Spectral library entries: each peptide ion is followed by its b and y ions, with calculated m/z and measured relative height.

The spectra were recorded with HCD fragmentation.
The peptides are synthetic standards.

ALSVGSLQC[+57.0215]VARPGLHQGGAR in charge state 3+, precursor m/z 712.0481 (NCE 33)
- 175.119 | 5 = y1,
- 185.128 | 19 = b2,
- 272.160 | 12 = b3,
- 360.199 | 1 = y4,
- 428.250 | 1 = b5,
- 488.258 | 2 = y5,
- 524.792 | 3 = y10^2+,
- 560.310 | 4 = y11^2+,
- 609.844 | 3 = y12^2+,
- 625.316 | 2 = y6,
- 689.860 | 14 = y13^2+,
- 753.889 | 18 = y14^2+,
- 795.422 | 1 = y8,
- 810.431 | 16 = y15^2+,
- 853.947 | 21 = y16^2+,
- 882.458 | 100 = y17^2+,
- 892.475 | 8 = y9,
- 931.992 | 22 = y18^2+,
- 975.508 | 65 = y19^2+

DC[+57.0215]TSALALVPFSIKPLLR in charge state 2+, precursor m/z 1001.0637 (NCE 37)
- 175.119 | 12 = y1,
- 276.065 | 13 = b2,
- 288.203 | 3 = y2,
- 377.113 | 3 = b3,
- 498.340 | 16 = y4,
- 535.182 | 5 = b5,
- 535.840 | 4 = y9^2+,
- 626.435 | 8 = y5,
- 648.266 | 7 = b6,
- 719.303 | 8 = b7,
- 826.551 | 5 = y7,
- 832.387 | 2 = b8,
- 973.619 | 3 = y8,
- 1070.672 | 100 = y9,
- 1169.740 | 30 = y10,
- 1282.825 | 27 = y11,
- 1353.862 | 21 = y12,
- 1466.946 | 14 = y13,
- 1537.983 | 3 = y14

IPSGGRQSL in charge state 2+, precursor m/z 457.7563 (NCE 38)
- 132.102 | 2 = y1,
- 211.144 | 2 = b2,
- 219.134 | 1 = y2,
- 298.176 | 1 = b3,
- 347.193 | 1 = y3,
- 352.688 | 1 = y7^2+,
- 392.209 | 1 = b8^2+,
- 401.214 | 13 = y8^2+,
- 503.294 | 1 = y4,
- 560.315 | 3 = y5,
- 617.337 | 30 = y6,
- 704.369 | 100 = y7,
- 783.411 | 2 = b8,
- 801.421 | 27 = y8

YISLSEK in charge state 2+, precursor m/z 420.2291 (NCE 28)
- 147.113 | 4 = y1,
- 276.155 | 5 = y2,
- 277.155 | 9 = b2,
- 338.697 | 1 = y6^2+,
- 363.187 | 15 = y3,
- 364.187 | 2 = b3,
- 476.271 | 5 = y4,
- 477.271 | 1 = b4,
- 563.304 | 100 = y5,
- 564.303 | 14 = b5,
- 676.388 | 18 = y6

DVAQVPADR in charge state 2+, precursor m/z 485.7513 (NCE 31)
- 175.119 | 15 = y1,
- 215.103 | 40 = b2,
- 229.622 | 5 = y4^2+,
- 279.156 | 1 = y5^2+,
- 286.140 | 12 = b3,
- 290.146 | 1 = y2,
- 361.183 | 2 = y3,
- 378.704 | 1 = y7^2+,
- 414.198 | 11 = b4,
- 458.236 | 100 = y4,
- 513.267 | 2 = b5,
- 557.304 | 46 = y5,
- 685.363 | 27 = y6,
- 756.400 | 53 = y7

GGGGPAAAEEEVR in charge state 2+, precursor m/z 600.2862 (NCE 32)
- 115.050 | 2 = b2,
- 172.072 | 5 = b3,
- 175.119 | 19 = y1,
- 229.093 | 15 = b4,
- 274.187 | 13 = y2,
- 326.146 | 9 = b5,
- 397.183 | 15 = b6,
- 403.230 | 6 = y3,
- 468.220 | 12 = b7,
- 486.243 | 68 = y9^2+,
- 514.754 | 7 = y10^2+,
- 532.273 | 16 = y4,
- 539.257 | 3 = b8,
- 661.315 | 42 = y5,
- 732.352 | 100 = y6,
- 803.389 | 82 = y7,
- 874.427 | 37 = y8,
- 971.479 | 33 = y9,
- 1085.522 | 5 = y11

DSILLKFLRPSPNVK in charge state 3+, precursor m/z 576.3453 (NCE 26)
- 147.113 | 12 = y1,
- 203.066 | 12 = b2,
- 246.181 | 3 = y2,
- 316.150 | 28 = b3,
- 321.184 | 1 = y6^2+,
- 399.235 | 3 = y7^2+,
- 429.234 | 17 = b4,
- 455.777 | 4 = y8^2+,
- 457.277 | 1 = y4,
- 529.311 | 27 = y9^2+,
- 542.318 | 6 = b5,
- 543.837 | 20 = b9^2+,
- 593.359 | 60 = y10^2+,
- 635.880 | 1 = b11^2+,
- 641.362 | 12 = y6,
- 649.901 | 79 = y11^2+,
- 706.443 | 100 = y12^2+,
- 741.427 | 15 = b13^2+,
- 762.985 | 19 = y13^2+,
- 790.962 | 15 = b14^2+,
- 797.463 | 1 = y7,
- 806.501 | 1 = y14^2+,
- 817.482 | 1 = b7,
- 910.547 | 1 = y8,
- 1057.615 | 1 = y9

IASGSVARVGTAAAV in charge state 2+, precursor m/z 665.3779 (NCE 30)
- 118.086 | 26 = y1,
- 185.128 | 89 = b2,
- 189.123 | 59 = y2,
- 260.160 | 9 = y3,
- 272.160 | 18 = b3,
- 500.283 | 11 = b11^2+,
- 515.282 | 16 = b6,
- 535.801 | 32 = b12^2+,
- 571.320 | 19 = b13^2+,
- 742.421 | 16 = b8,
- 744.436 | 17 = y8,
- 815.473 | 66 = y9,
- 898.510 | 13 = b10,
- 914.542 | 39 = y10,
- 1001.574 | 23 = y11,
- 1058.595 | 36 = y12,
- 1070.595 | 30 = b12,
- 1141.632 | 42 = b13,
- 1145.627 | 100 = y13,
- 1216.664 | 26 = y14

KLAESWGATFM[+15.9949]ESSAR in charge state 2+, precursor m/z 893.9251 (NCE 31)
- 175.119 | 50 = y1,
- 242.186 | 29 = b2,
- 246.156 | 20 = y2,
- 313.223 | 23 = b3,
- 333.188 | 10 = y3,
- 420.220 | 46 = y4,
- 442.266 | 23 = b4,
- 529.298 | 19 = b5,
- 549.263 | 17 = y5,
- 696.298 | 14 = y6,
- 715.377 | 23 = b6,
- 772.399 | 8 = b7,
- 944.414 | 27 = y8,
- 1015.451 | 23 = y9,
- 1072.473 | 100 = y10,
- 1258.552 | 46 = y11,
- 1345.584 | 46 = y12,
- 1367.630 | 6 = b12,
- 1474.627 | 19 = y13,
- 1545.664 | 29 = y14,
- 1658.748 | 12 = y15

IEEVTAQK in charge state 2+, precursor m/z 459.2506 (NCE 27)
- 147.113 | 4 = y1,
- 224.132 | 1 = y4^2+,
- 243.134 | 48 = b2,
- 273.666 | 1 = y5^2+,
- 275.171 | 6 = y2,
- 338.187 | 1 = y6^2+,
- 346.208 | 8 = y3,
- 372.177 | 9 = b3,
- 402.709 | 1 = y7^2+,
- 447.256 | 21 = y4,
- 471.245 | 1 = b4,
- 546.325 | 18 = y5,
- 572.293 | 1 = b5,
- 643.330 | 1 = b6,
- 675.367 | 100 = y6,
- 771.388 | 1 = b7,
- 804.410 | 61 = y7

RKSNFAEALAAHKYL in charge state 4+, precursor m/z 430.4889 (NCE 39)
- 132.102 | 75 = y1,
- 243.643 | 6 = b4^2+,
- 280.663 | 34 = y4^2+,
- 285.203 | 25 = b2,
- 295.165 | 60 = y2,
- 302.159 | 10 = b8^3+,
- 316.182 | 61 = y5^2+,
- 351.700 | 29 = y6^2+,
- 352.696 | 24 = b6^2+,
- 372.235 | 33 = b3,
- 408.242 | 81 = y7^2+,
- 417.217 | 25 = b7^2+,
- 423.260 | 68 = y3,
- 452.735 | 27 = b8^2+,
- 486.278 | 100 = b4,
- 509.277 | 7 = b9^2+,
- 560.319 | 50 = y4,
- 617.335 | 10 = y11^2+,
- 631.356 | 23 = y5,
- 633.347 | 24 = b5,
- 702.393 | 38 = y6,
- 704.384 | 34 = b6,
- 833.426 | 38 = b7,
- 886.515 | 6 = y8,
- 904.464 | 30 = b8